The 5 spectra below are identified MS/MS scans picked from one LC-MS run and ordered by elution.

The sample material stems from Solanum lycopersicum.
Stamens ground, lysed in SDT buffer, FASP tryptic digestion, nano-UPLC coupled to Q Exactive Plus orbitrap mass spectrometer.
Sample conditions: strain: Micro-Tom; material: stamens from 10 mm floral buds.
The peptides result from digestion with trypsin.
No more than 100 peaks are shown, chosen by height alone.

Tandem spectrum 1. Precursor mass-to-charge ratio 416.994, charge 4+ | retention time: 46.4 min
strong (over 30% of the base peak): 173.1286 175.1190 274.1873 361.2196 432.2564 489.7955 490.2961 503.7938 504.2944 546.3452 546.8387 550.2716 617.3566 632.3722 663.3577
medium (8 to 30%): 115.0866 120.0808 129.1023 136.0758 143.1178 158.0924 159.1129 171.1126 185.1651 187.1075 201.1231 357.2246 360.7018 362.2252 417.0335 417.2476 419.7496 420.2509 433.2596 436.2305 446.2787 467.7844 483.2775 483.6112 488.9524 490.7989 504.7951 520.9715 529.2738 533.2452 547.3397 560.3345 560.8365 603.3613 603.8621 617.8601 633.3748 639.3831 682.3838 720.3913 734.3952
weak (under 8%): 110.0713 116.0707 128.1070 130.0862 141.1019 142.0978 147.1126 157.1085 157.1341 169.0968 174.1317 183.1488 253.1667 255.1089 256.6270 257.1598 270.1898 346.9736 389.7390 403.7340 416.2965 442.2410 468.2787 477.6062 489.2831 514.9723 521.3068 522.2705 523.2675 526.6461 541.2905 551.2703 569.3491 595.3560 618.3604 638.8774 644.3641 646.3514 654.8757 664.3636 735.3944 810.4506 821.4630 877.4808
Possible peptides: {"SIRPLDRPAINASVR": "secure"}
Modified residues: none
Bond coverage: 12 of 14
Explained peaks: 175.1190 [y1], 274.1873 [y2], 361.2196 [y3], 432.2564 [y4], 654.8757 [y12++], 488.9524 [y13+++], 526.6461 [y14+++], 201.1231 [b2], 357.2246 [b3], 682.3838 [b6], 419.7496 [b7++], 468.2787 [b8++], 503.7938 [b9++], 560.3345 [b10++], 617.3566 [b11++], 157.1085 [y1-H2O], 158.0924 [y1-NH3], 257.1598 [y2-NH3], 529.2738 [y5-NH3], 810.4506 [y8-NH3], 541.2905 [y10-NH3++], 821.4630 [b7-NH3], 644.3641 [b12-NH3++], 173.1286 [a2], 141.1019 [PA-CO internal], 159.1129 [SV-CO internal], 169.0968 [PA internal], 187.1075 [SV internal], 174.1317 [a2 isotope], 362.2252 [y3 isotope], 420.2509 [b7++ isotope], 433.2596 [y4 isotope], 489.2831 [y13+++ isotope], 504.2944 [b9++ isotope], 504.7951 [b9++ 2nd isotope], 560.8365 [b10++ isotope], 617.8601 [b11++ isotope], 618.3604 [b11++ 2nd isotope]

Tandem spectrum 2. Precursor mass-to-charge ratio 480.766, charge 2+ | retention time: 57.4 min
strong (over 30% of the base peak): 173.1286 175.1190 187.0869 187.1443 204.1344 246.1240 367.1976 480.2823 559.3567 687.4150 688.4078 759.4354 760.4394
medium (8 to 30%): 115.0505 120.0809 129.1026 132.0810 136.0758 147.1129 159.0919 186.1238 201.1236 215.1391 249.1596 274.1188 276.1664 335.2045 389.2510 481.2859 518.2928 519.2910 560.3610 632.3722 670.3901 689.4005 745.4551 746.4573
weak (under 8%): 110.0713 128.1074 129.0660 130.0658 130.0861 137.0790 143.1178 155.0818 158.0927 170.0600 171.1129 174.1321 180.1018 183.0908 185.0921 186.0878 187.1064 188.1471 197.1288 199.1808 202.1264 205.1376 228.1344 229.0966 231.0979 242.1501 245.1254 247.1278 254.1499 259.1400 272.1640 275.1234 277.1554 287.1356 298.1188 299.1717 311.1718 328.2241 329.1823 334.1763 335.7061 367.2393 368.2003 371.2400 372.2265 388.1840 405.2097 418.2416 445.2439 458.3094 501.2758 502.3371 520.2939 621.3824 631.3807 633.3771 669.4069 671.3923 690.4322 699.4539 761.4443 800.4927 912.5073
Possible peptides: {"SWQGIITR": "secure"}
Modified residues: none
Bond coverage: 6 of 7
Explained peaks: 175.1190 [y1], 276.1664 [y2], 389.2510 [y3], 502.3371 [y4], 559.3567 [y5], 687.4150 [y6], 274.1188 [b2], 158.0927 [y1-NH3], 259.1400 [y2-NH3], 371.2400 [y3-H2O], 372.2265 [y3-NH3], 669.4069 [y6-H2O], 670.3901 [y6-NH3], 335.2045 [y6-H2O++], 246.1240 [a2], 299.1717 [QGI internal], 328.2241 [IIT internal], 159.0919 [immonium W], 247.1278 [a2 isotope], 275.1234 [b2 isotope], 335.7061 [y6-H2O++ isotope], 560.3610 [y5 isotope], 671.3923 [y6-NH3 isotope]

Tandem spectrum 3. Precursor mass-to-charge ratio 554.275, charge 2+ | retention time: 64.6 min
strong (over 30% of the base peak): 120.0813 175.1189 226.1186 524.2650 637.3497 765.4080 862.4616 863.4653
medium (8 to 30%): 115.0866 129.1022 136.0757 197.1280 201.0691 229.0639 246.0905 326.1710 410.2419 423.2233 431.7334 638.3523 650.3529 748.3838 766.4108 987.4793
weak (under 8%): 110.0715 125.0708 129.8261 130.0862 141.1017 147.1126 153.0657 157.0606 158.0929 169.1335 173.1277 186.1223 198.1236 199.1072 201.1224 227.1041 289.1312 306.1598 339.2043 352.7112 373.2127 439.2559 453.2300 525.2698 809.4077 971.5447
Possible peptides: {"MNPQIAFMR": "secure"}
Modified residues: none
Bond coverage: 7 of 8
Explained peaks: 175.1189 [y1], 306.1598 [y2], 453.2300 [y3], 524.2650 [y4], 637.3497 [y5], 765.4080 [y6], 862.4616 [y7], 431.7334 [y7++], 246.0905 [b2], 158.0929 [y1-NH3], 289.1312 [y2-NH3], 748.3838 [y6-NH3], 423.2233 [y7-NH3++], 229.0639 [b2-NH3], 198.1236 [PQ-CO internal], 226.1186 [PQ internal], 339.2043 [PQI internal], 410.2419 [PQIA internal], 120.0813 [immonium F], 525.2698 [y4 isotope], 638.3523 [y5 isotope], 766.4108 [y6 isotope], 863.4653 [y7 isotope]

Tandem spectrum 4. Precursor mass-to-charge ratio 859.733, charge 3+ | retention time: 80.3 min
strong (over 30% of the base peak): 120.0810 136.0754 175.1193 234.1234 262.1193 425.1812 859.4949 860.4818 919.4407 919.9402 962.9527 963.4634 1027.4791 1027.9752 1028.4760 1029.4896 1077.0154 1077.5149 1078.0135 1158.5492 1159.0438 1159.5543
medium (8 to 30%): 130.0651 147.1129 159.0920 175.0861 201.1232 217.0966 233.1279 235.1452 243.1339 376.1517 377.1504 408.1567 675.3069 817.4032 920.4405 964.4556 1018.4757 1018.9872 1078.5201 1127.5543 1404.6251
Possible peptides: {"NFYVESPSIAAMTEGEVEEYRR": "probable"}
Modified residues: none
Bond coverage: 6 of 21
Explained peaks: 175.1193 [y1], 919.4407 [y16++], 962.9527 [y17++], 1027.4791 [y18++], 1077.0154 [y19++], 1158.5492 [y20++], 262.1193 [b2], 425.1812 [b3], 1018.4757 [y18-H2O++], 408.1567 [b3-NH3], 234.1234 [a2], 201.1232 [SI internal], 120.0810 [immonium F], 136.0754 [immonium Y], 919.9402 [y16++ isotope], 920.4405 [y16++ 2nd isotope], 1027.9752 [y18++ isotope], 1028.4760 [y18++ 2nd isotope], 1077.5149 [y19++ isotope], 1078.0135 [y19++ 2nd isotope], 1078.5201 [y19++ 3rd isotope], 1159.0438 [y20++ isotope], 1159.5543 [y20++ 2nd isotope]

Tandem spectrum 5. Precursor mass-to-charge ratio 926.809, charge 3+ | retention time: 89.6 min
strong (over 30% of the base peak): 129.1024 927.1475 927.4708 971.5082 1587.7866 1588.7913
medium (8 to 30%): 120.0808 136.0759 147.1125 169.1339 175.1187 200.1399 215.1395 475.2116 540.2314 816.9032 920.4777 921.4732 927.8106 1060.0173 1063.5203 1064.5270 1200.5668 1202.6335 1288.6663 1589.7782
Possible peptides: {"KGATFVIDC[+57.0215]AKPVEDNIMEIASLEK": "probable"}
Modified residues: carbamidomethylation on C9
Bond coverage: 6 of 24
Explained peaks: 147.1125 [y1], 920.4777 [y8], 1587.7866 [y14], 1063.5203 [b10], 1288.6663 [b12], 1060.0173 [b19++], 129.1024 [y1-H2O], 120.0808 [b3-H2O++], 921.4732 [y8 isotope], 1064.5270 [b10 isotope], 1588.7913 [y14 isotope]